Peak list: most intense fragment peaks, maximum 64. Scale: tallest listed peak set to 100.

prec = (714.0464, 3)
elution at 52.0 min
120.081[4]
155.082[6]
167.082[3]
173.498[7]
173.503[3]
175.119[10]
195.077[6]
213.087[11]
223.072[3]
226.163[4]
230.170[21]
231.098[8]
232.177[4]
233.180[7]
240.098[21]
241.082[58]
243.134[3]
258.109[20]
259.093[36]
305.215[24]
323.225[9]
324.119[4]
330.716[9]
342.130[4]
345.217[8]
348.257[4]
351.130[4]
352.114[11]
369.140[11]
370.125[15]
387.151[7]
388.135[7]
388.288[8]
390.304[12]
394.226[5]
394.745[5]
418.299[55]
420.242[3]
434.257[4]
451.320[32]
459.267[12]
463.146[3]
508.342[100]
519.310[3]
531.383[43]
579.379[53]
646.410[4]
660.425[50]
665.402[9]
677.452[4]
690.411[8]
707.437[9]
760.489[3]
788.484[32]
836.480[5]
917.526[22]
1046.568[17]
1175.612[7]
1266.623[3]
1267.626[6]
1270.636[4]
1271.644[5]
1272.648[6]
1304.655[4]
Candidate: (tmtpro)-ILEQEEEEEQAGK(tmtpro) (confidence 99%)
Elemental formula: C79[13C]14H152N18[15N]4O34 | Calculated monoisotopic mass: 2139.1192 Da | Error: -0.9 ppm | Matched intensity: 75% | Backbone bonds with an ion: 12 of 12 | Order not shown by the fragments: none
Peaks accounted for:
mz,ion
451.320,y1
226.163,y1++
508.342,y2
579.379,y3
707.437,y4
836.480,y5
418.299,b1
531.383,b2
660.425,b3
788.484,b4
917.526,b5
1046.568,b6
1175.612,b7
1304.655,b8
690.411,y4-NH3
390.304,a1
760.489,a4
231.098,internal-EE-CO
240.098,internal-EQ-H2O
241.082,internal-EE-H2O
243.134,internal-LE
258.109,internal-EQ
259.093,internal-EE
369.140,internal-EQE-H2O
370.125,internal-EEE-H2O
387.151,internal-EQE
388.135,internal-EEE
305.215,tag ion

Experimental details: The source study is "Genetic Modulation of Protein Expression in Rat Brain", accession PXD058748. The sample was taken from Rattus norvegicus. Sample conditions: material: whole brain. Enzyme used for proteolysis: trypsin. Spectra were recorded on Orbitrap Fusion using HCD fragmentation.